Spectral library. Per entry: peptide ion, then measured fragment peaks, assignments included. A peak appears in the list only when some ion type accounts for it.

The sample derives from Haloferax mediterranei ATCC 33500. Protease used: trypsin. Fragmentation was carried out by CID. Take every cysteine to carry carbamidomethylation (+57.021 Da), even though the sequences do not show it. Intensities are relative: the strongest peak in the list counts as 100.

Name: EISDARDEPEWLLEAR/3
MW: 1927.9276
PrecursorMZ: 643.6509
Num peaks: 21
70.064 37 imm. P
86.096 44 imm. L/I
102.055 28 a1
159.092 59 imm. W
175.118 17 y1
215.137 100 a2
243.135 16 b2
246.152 18 y2
375.197 48 y3
385.181 14 b7-H2O++
488.281 80 y4
507.277 14 y8++
562.746 19 b10-H2O++
601.366 51 y5
654.314 14 b6-H2O
664.796 17 b11++
787.451 20 y6
834.895 17 y14-H2O++
843.907 57 y14++
916.385 20 b8
1124.481 45 b10-H2O
Match probability: 0.99